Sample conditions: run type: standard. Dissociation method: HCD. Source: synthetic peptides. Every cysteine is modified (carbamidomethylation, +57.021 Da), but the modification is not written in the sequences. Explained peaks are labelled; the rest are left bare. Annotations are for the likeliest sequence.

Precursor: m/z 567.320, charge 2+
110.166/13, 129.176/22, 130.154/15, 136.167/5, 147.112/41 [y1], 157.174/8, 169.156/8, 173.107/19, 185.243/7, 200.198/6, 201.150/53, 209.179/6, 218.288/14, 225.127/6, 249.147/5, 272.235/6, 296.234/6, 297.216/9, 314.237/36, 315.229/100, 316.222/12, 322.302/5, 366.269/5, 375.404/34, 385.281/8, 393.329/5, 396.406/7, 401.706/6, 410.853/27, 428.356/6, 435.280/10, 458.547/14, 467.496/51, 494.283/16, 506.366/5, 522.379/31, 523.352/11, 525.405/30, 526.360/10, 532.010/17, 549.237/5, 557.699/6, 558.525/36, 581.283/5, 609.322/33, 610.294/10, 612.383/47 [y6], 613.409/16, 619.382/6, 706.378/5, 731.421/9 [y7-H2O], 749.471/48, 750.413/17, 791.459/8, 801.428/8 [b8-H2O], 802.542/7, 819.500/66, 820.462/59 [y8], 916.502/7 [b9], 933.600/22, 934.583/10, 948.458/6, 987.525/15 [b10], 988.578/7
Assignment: AELAHSPLPAK
How sure: 0.85
Chemical formula: C51H84N14O15 | Matched intensity: 16% | Measured neutral mass: 1132.625 Da